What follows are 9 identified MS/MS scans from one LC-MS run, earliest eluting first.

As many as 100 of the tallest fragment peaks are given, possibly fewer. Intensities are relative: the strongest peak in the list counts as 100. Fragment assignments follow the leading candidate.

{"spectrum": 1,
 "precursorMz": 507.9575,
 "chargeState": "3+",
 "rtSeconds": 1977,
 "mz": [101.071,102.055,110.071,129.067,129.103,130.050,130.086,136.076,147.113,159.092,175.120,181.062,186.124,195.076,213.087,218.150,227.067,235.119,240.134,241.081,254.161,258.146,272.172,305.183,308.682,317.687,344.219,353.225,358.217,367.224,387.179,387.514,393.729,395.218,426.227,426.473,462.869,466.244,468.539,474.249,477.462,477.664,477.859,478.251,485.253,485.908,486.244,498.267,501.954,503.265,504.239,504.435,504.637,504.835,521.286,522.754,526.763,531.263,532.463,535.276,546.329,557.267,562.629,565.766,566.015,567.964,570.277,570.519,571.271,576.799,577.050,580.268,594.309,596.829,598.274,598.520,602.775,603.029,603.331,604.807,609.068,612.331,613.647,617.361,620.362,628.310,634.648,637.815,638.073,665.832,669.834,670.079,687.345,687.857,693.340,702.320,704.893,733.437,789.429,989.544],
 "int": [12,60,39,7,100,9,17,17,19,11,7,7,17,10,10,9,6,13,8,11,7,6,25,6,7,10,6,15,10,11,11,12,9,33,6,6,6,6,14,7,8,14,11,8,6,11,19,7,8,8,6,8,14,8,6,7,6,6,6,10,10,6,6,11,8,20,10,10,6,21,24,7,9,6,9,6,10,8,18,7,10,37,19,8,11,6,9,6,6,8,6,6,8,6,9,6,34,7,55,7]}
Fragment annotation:
m/z 129.103: y1-H2O
m/z 789.429: y7
m/z 110.071: Imm-H
m/z 612.331: y11++
m/z 704.893: y13++
m/z 395.218: y7++
m/z 147.113: y1
m/z 603.331: y11-H2O++
m/z 130.086: y1-NH3
m/z 186.124: y2-H2O
m/z 367.224: b7++
m/z 358.217: b7-H2O++
m/z 317.687: b6++
m/z 501.954: prec-H2O+++
m/z 240.134: int. VTG-H2O
m/z 989.544: y9
m/z 733.437: b7
m/z 308.682: b6-H2O++
m/z 258.146: int. VTG
m/z 305.183: y3
m/z 485.253: int. VPC(+57.02)K
Candidates: {"IGKPHTVPC(+57.02)KVTGK": "99%"}
Mass error: +0.6 ppm | Matched intensity: 36% | Backbone bonds with an ion: 7 of 13 | Residues whose order the peaks leave open: G2-K3, P4-H5, P8-V11, T12-G13

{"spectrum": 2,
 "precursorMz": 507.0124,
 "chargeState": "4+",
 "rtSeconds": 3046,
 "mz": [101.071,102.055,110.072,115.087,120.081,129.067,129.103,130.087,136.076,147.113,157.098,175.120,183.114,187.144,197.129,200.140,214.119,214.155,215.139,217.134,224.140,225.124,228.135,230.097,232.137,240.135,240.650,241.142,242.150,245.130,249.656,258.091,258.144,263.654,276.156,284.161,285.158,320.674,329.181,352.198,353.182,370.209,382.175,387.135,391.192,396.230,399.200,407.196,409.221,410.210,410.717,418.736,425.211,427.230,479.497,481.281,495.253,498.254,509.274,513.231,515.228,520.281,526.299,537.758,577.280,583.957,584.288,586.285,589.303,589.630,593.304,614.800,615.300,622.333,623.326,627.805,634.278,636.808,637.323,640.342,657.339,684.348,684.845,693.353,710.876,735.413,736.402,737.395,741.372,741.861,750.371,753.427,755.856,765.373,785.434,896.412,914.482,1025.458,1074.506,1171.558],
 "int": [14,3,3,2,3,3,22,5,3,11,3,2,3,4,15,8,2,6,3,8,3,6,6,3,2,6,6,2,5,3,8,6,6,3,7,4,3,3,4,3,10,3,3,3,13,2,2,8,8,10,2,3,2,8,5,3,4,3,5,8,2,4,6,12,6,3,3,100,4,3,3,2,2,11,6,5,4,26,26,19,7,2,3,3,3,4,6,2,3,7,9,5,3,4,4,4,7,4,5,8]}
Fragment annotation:
m/z 586.285: y9++
m/z 636.808: y10++
m/z 129.103: y1-H2O
m/z 640.342: b6
m/z 197.129: int. LT-H2O
m/z 101.071: a1
m/z 391.192: y9+++
m/z 537.758: y8++
m/z 147.113: y1
m/z 622.333: b6-H2O
m/z 353.182: b3-NH3
m/z 750.371: y12++
m/z 407.196: y3
m/z 427.230: b4
m/z 1171.558: y9
m/z 409.221: b4-H2O
m/z 200.140: int. NL-CO
m/z 657.339: y5
m/z 741.861: y12-NH3++
m/z 914.482: y7
m/z 276.156: y2
m/z 214.155: a2
m/z 736.402: b7-NH3
m/z 225.124: b2-NH3
m/z 526.299: b5
m/z 258.091: int. PC(+57.02)
m/z 577.280: y9-H2O++
m/z 258.144: y2-H2O
m/z 228.135: int. NL
m/z 753.427: b7
m/z 509.274: b5-NH3
m/z 242.150: b2
m/z 130.087: y1-NH3
m/z 1074.506: y8
m/z 627.805: y10-H2O++
m/z 187.144: int. LT-CO
m/z 785.434: y6
m/z 520.281: y4
m/z 765.373: int. PC(+57.02)EKHI
m/z 329.181: int. NLT
m/z 735.413: b7-H2O
m/z 215.139: int. LT
m/z 693.353: y11++
m/z 224.140: b2-H2O
m/z 285.158: int. QGV
m/z 370.209: b3
m/z 387.135: int. PC(+57.02)E
m/z 230.097: int. PC(+57.02)-CO
m/z 245.130: int. IM
m/z 157.098: int. GV
m/z 741.372: y12-H2O++
m/z 102.055: Imm-E
m/z 110.072: Imm-H
m/z 684.845: b12++
m/z 352.198: b3-H2O
m/z 399.200: int. QGVN
m/z 515.228: int. PC(+57.02)EK
m/z 684.348: y11-H2O++
m/z 214.119: int. VN
Candidates: {"QLQGVNLTPC(+57.02)EKHIMEK": "99%"}
Mass error: +1.1 ppm | Matched intensity: 73% | Backbone bonds with an ion: 15 of 16 | Residues whose order the peaks leave open: Q1-L2

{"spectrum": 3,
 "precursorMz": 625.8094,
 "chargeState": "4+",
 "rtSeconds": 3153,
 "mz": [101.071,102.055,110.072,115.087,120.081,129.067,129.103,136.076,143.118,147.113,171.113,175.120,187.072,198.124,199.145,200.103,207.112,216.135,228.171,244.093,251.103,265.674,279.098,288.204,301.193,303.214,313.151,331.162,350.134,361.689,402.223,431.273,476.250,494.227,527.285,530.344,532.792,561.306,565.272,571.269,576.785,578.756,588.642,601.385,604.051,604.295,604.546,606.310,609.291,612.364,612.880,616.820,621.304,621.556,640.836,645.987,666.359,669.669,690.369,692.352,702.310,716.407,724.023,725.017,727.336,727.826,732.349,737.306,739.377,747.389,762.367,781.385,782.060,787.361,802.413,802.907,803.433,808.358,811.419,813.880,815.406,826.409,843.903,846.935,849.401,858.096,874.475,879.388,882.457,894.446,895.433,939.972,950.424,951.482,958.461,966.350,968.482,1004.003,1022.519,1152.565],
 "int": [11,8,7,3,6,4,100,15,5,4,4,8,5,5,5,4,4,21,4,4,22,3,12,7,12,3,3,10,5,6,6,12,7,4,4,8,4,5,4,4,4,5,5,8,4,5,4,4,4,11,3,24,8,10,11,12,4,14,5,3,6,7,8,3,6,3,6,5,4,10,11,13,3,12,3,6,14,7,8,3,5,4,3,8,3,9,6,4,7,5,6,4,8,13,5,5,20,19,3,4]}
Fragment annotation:
m/z 251.103: int. DY-CO
m/z 216.135: b2
m/z 968.482: y18++
m/z 1004.003: y19++
m/z 136.076: Imm-Y
m/z 803.433: y7
m/z 669.669: y19+++
m/z 301.193: y5++
m/z 645.987: y18+++
m/z 431.273: y3
m/z 279.098: int. DY
m/z 640.836: y11++
m/z 101.071: Imm-Q
m/z 762.367: y21+++
m/z 747.389: y13++
m/z 621.556: prec-NH3++++
m/z 331.162: b3
m/z 724.023: y20+++
m/z 621.304: prec-H2O++++
m/z 175.120: y1
m/z 846.935: y15++
m/z 530.344: y4
m/z 950.424: b18++
m/z 811.419: y14++
m/z 601.385: y5
m/z 882.457: y16++
m/z 716.407: y6
m/z 732.349: b14++
m/z 402.223: y7++
m/z 802.907: y14-NH3++
m/z 874.475: y8
m/z 588.642: y16+++
m/z 187.072: int. DA
m/z 350.134: int. DYA
m/z 143.118: int. AV-CO
m/z 690.369: y12++
m/z 737.306: b7
m/z 198.124: b2-H2O
m/z 879.388: b9
m/z 576.785: y10++
m/z 228.171: int. VK
m/z 494.227: b4
m/z 604.051: y22++++
m/z 200.103: int. AQ
m/z 244.093: int. AGD
m/z 939.972: y17++
m/z 1152.565: y10
m/z 129.067: int. AG
m/z 171.113: int. AV
m/z 813.880: b15++
m/z 802.413: y14-H2O++
m/z 265.674: y4++
m/z 313.151: b3-H2O
m/z 849.401: b16++
m/z 303.214: y2
Candidates: {"SKDYAGDAAQNVKDYASDAVQKR": "99%"}
Mass error: +3.8 ppm | Matched intensity: 55% | Backbone bonds with an ion: 22 of 22 | Residues whose order the peaks leave open: none

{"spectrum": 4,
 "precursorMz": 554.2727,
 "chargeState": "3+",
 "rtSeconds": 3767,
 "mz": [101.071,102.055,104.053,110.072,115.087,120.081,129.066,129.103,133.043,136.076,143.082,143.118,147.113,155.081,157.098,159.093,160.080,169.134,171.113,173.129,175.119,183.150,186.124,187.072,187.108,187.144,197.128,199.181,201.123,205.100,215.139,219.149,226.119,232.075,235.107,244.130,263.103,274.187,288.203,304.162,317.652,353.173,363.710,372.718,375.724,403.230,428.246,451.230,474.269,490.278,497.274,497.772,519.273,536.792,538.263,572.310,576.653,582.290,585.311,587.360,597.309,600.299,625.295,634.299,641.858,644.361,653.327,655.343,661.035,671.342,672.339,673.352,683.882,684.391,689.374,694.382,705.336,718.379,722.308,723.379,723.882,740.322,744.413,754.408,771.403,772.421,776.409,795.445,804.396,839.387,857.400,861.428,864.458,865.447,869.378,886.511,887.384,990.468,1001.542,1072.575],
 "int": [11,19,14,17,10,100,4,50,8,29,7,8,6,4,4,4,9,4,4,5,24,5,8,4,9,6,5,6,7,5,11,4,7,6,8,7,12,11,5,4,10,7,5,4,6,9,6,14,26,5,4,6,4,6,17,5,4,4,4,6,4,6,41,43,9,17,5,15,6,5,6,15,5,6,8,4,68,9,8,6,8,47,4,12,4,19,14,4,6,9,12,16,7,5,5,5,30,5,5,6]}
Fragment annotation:
m/z 705.336: y6
m/z 634.299: y5
m/z 474.269: y4
m/z 175.119: y1
m/z 102.055: Imm-E
m/z 861.428: y8
m/z 857.400: b9
m/z 274.187: y2
m/z 101.071: Imm-Q
m/z 317.652: y5++
m/z 115.087: a2
m/z 403.230: y3
m/z 839.387: b9-H2O
m/z 133.043: Imm-C(cam)
m/z 244.130: b3
m/z 353.173: y6++
m/z 143.082: b2
m/z 226.119: b3-H2O
m/z 804.396: y7
m/z 600.299: b6
m/z 671.342: b7
m/z 990.468: y9
m/z 653.327: b7-H2O
m/z 582.290: b6-H2O
Candidates: {"AATLQDAEGVAC(+57.02)AEVR": "99%"}
Mass error: +4.6 ppm | Matched intensity: 30% | Backbone bonds with an ion: 12 of 15 | Residues whose order the peaks leave open: L4-D6
Probably co-isolated: GKLTDGTVFDSSFER (3+, m/z 553.61): b2 186.124, y2 304.162, y3 451.230, y4 538.263, y5 625.295, b7 673.352, y6 740.322, b8 772.421

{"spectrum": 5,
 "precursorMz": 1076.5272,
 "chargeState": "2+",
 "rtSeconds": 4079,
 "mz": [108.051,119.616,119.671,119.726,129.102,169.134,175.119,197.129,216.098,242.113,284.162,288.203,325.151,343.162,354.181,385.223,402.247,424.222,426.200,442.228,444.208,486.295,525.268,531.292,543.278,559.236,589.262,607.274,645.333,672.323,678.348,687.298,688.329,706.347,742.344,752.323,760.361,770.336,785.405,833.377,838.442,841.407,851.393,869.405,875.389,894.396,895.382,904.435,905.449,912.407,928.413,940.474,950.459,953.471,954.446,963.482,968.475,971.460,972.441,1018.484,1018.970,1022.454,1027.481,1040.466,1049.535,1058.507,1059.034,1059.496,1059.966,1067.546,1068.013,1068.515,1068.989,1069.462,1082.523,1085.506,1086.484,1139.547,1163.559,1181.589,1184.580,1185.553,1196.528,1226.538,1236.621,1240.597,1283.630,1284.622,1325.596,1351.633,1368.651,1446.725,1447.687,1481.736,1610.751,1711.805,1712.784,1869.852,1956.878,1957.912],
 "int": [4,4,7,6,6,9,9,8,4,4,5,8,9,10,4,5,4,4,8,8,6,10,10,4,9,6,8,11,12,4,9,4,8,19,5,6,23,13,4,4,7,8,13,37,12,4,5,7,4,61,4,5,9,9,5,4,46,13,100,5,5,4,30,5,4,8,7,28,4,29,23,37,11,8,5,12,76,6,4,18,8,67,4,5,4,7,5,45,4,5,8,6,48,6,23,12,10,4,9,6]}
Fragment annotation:
m/z 968.475: b9
m/z 1068.515: prec-NH3++ 13C
m/z 869.405: b8
m/z 1067.546: b10
m/z 1068.013: prec-NH3++
m/z 706.347: b7
m/z 1181.589: b11
m/z 971.460: y8
m/z 851.393: b8-H2O
m/z 1085.506: y9
m/z 645.333: y5
m/z 607.274: int. PSGTTY
m/z 525.268: b6-H2O
m/z 343.162: int. PSGT
m/z 175.119: y1
m/z 678.348: a7
m/z 543.278: b6
m/z 950.459: b9-H2O
m/z 169.134: a2
m/z 841.407: a8
m/z 1184.580: y10
m/z 197.129: b2
m/z 688.329: b7-H2O
m/z 442.228: b5
m/z 288.203: y2
m/z 426.200: int. VNPD
m/z 1446.725: y12
m/z 444.208: int. PSGTT
m/z 1283.630: y11
m/z 742.344: y6-NH3
m/z 954.446: y8-NH3
m/z 284.162: b3
m/z 385.223: y3-NH3
m/z 1018.484: y18-NH3++
m/z 402.247: y3
m/z 531.292: y4
m/z 1049.535: b10-H2O
m/z 242.113: int. PSG
m/z 1163.559: b11-H2O
m/z 424.222: b5-H2O
Candidates: {"VPSGTTYYVVNPDNNENLR": "90%", "PVSGTTYYVVNPDNNENLR": "5%"}
Mass error: +7.7 ppm | Matched intensity: 36% | Backbone bonds with an ion: 14 of 18 | Residues whose order the peaks leave open: V1-P2, G4-T5, P12-N14

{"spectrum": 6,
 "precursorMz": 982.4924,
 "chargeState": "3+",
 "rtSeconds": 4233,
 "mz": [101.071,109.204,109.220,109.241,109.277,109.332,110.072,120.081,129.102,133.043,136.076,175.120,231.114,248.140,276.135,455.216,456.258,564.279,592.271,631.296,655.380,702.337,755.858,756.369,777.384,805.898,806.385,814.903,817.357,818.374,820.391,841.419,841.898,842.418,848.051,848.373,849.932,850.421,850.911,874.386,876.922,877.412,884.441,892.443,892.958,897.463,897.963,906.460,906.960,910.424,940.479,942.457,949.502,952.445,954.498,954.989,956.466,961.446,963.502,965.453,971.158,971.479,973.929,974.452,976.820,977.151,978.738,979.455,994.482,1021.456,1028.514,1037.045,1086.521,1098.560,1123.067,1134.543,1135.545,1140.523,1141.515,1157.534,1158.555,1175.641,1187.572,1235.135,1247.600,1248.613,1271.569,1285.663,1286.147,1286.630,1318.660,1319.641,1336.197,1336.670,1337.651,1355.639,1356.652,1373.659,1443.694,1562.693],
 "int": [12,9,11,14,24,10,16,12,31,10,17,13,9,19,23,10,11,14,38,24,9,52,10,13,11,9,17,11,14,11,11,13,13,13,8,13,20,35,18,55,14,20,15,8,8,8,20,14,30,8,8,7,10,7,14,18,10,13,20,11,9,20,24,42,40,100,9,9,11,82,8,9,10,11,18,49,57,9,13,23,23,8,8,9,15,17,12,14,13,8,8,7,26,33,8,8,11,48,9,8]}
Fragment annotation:
m/z 977.151: prec-NH3+++ 13C
m/z 1021.456: y9
m/z 1135.545: y10 13C
m/z 874.386: y8
m/z 702.337: y6
m/z 1134.543: y10
m/z 976.820: prec-NH3+++
m/z 906.960: b16++ 13C
m/z 631.296: y5
m/z 1157.534: b9
m/z 276.135: b2
m/z 849.932: b15++
m/z 248.140: a2
m/z 136.076: Imm-Y
m/z 817.357: y7
m/z 906.460: b16++
m/z 954.498: b17-NH3++
m/z 175.120: y1
m/z 120.081: Imm-F
m/z 101.071: a1
m/z 1356.652: b11 13C
m/z 994.482: b8
m/z 777.384: b13-NH3++
m/z 133.043: Imm-C(cam)
m/z 1140.523: b9-NH3
m/z 805.898: b14-NH3++
m/z 897.463: b16-H2O++
m/z 1318.660: y12
m/z 1337.651: b11-H2O
m/z 1355.639: b11
Candidates: {"QFTTC(+57.02)LSRYPTSKGAIIFGDAPNNMR": "99%"}
Mass error: +7.8 ppm | Matched intensity: 42% | Backbone bonds with an ion: 13 of 25 | Residues whose order the peaks leave open: Q1-F2, T3-R8, P10-T11, S12-G14, P22-M25

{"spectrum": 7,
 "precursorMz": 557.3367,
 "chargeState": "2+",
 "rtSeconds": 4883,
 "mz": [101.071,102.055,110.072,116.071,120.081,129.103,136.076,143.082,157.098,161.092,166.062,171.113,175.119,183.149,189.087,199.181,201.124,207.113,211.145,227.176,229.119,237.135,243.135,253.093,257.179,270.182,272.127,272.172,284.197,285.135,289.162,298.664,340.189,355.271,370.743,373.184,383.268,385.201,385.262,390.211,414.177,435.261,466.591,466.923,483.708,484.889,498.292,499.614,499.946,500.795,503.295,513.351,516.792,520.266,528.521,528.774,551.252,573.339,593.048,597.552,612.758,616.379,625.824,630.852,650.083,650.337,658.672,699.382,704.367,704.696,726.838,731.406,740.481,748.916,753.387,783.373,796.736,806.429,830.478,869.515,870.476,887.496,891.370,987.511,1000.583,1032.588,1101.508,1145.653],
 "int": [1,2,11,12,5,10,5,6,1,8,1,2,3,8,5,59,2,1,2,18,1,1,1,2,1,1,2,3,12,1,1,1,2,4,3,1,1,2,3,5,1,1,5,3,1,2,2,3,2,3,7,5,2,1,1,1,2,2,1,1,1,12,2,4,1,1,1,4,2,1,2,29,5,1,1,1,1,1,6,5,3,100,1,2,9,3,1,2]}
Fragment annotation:
m/z 887.496: y8
m/z 199.181: a2
m/z 731.406: y6
m/z 227.176: b2
m/z 284.197: b3
m/z 616.379: y5
m/z 129.103: int. GV-CO
m/z 1000.583: y9
m/z 503.295: y4
m/z 830.478: y7
m/z 390.211: y3
m/z 355.271: a4
m/z 870.476: y8-NH3
m/z 175.119: y1
m/z 500.795: y9++
m/z 498.292: b5
m/z 201.124: int. DL-CO
m/z 171.113: int. IG
m/z 289.162: y2
m/z 157.098: int. GV
m/z 229.119: int. DL
m/z 373.184: y3-NH3
m/z 383.268: b4
m/z 270.182: int. IGV
Candidates: {"IIGVDLLTNR": "99%"}
Mass error: +3.1 ppm | Matched intensity: 63% | Backbone bonds with an ion: 9 of 9 | Residues whose order the peaks leave open: none

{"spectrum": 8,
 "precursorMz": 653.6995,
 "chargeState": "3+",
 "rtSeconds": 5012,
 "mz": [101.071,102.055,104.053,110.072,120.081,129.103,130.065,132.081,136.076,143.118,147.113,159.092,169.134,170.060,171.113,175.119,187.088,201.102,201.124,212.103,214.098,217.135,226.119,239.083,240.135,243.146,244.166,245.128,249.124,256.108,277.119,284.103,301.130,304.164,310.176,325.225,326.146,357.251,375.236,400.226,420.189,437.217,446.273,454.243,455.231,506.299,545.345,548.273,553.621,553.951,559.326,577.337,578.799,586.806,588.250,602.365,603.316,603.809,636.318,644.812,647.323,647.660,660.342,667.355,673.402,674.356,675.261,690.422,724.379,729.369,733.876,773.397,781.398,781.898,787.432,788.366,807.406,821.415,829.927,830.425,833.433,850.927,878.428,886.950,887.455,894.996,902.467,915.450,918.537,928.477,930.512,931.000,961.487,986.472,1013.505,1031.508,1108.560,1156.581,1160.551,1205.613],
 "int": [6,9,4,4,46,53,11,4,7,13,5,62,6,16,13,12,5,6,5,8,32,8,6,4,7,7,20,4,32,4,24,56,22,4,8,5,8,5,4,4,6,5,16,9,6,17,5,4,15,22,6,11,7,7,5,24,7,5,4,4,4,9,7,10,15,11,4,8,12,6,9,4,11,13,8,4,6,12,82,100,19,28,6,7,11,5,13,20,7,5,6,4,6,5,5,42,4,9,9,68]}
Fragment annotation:
m/z 506.299: y4
m/z 673.402: y6-NH3
m/z 171.113: b2
m/z 143.118: a2
m/z 577.337: y5
m/z 102.055: Imm-E
m/z 1156.581: b11
m/z 310.176: y2
m/z 690.422: y6
m/z 578.799: b11++
m/z 136.076: Imm-Y
m/z 918.537: y8
m/z 101.071: Imm-Q
m/z 930.512: y17++
m/z 894.996: y16++
m/z 928.477: b9
Candidates: {"VAEDKLGSQLDILAPVKY": "90%"}
Mass error: +2.2 ppm | Matched intensity: 11% | Backbone bonds with an ion: 9 of 17 | Residues whose order the peaks leave open: E3-Q9, P15-V16, K17-Y18
Probably co-isolated: FEEDLDAMLPK (2+, m/z 654.32): y1 147.113, y2 244.166, b2 277.119, y3 357.251, y5 559.326, y6 674.356, y8 902.467, y9 1031.508, y10 1160.551

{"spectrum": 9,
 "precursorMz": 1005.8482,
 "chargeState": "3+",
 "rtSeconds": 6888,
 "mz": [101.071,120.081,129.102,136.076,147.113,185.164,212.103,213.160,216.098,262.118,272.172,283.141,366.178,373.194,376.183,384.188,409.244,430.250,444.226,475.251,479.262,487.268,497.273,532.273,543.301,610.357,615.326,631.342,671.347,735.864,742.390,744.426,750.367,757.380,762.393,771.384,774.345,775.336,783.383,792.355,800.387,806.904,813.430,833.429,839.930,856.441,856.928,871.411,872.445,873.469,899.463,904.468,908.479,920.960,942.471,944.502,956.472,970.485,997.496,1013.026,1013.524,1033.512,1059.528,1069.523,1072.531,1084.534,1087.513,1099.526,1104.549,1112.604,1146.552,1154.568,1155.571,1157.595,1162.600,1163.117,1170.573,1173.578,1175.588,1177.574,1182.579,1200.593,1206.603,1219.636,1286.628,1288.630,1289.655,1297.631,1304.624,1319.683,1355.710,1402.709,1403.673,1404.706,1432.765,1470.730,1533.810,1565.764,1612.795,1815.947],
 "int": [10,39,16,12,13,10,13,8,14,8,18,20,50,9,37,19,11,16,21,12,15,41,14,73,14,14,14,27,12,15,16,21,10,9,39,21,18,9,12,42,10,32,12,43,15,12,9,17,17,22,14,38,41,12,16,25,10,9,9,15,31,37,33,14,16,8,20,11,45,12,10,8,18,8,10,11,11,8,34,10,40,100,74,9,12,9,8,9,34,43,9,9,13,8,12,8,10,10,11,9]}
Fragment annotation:
m/z 1200.593: b12
m/z 1206.603: y11
m/z 532.273: y5
m/z 1319.683: y12
m/z 792.355: b8
m/z 908.479: y18++
m/z 1182.579: b12-H2O
m/z 120.081: Imm-F
m/z 376.183: y3
m/z 1059.528: y10
m/z 631.342: y6
m/z 944.502: y9
m/z 873.469: y8
m/z 744.426: y7
m/z 1087.513: b11
m/z 283.141: int. PGGA
m/z 384.188: int. PGGAT
m/z 774.345: b8-H2O
m/z 129.102: y1-H2O
m/z 497.273: int. PGGATL
m/z 147.113: y1
m/z 212.103: int. PGG
m/z 856.441: y8-NH3
m/z 1112.604: y22++
m/z 136.076: Imm-Y
m/z 1432.765: y13
m/z 475.251: y4
m/z 409.244: int. PPTI
m/z 1565.764: b17-H2O
m/z 1533.810: y14
m/z 101.071: Imm-Q
m/z 185.164: int. LV-CO
m/z 1297.631: b13
m/z 775.336: b8-NH3
m/z 1815.947: y18
m/z 213.160: int. LV
Candidates: {"LGYGEQGSPPTIPGGATLIFDAELVGVNDK": "99%"}
Mass error: -0.3 ppm | Matched intensity: 46% | Backbone bonds with an ion: 17 of 29 | Residues whose order the peaks leave open: L1-S8, P9-T11, G14-A16, N28-D29

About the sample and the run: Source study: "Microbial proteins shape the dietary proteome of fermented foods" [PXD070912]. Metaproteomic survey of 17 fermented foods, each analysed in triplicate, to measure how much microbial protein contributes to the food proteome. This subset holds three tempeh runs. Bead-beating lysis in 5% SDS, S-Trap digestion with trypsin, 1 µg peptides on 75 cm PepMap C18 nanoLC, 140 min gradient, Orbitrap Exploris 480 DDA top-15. Experimental condition: material: tempeh; extract: SDS lysate, S-Trap tryptic peptides. The proteins had been digested by trypsin. Setup: Orbitrap Exploris 480, HCD.